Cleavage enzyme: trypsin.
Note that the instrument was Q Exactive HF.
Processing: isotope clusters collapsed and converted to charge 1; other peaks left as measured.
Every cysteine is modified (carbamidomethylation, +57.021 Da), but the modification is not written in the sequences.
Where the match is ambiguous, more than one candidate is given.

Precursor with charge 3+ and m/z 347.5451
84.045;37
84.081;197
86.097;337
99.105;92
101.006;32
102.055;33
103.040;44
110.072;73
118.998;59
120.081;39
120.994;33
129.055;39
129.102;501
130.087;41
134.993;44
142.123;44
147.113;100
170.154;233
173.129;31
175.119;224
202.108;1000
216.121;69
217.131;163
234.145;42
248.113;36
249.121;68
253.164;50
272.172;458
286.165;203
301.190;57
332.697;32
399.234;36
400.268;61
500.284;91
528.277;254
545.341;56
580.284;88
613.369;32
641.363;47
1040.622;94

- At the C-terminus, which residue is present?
  That is arginine (R).

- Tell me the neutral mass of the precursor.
  By the relation M = (m/z − 1.00728) × 3, M is 1039.613 Da.

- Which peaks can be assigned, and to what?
  imm(E-H2O) 84.045
imm(K-NH3) 84.081
imm(L/I) 86.097
imm(E) 102.055
y1 175.119
b2-NH3 253.164
y2 272.172
b3 399.234
y3 400.268
a4 500.284
b4 528.277
a5 613.369
b5 641.363
precursor 1040.622

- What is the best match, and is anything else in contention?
  LREELKPR (prob. 99%)

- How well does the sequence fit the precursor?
  A theoretical m/z of 347.5452 puts the error at -0.3 ppm.

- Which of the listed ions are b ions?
  b3, b4 and b5.

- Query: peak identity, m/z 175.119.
  m/z 175.119 is labelled y1, which refers to the last residue (R), charge 1+.

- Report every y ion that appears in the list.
  y1, y2 and y3.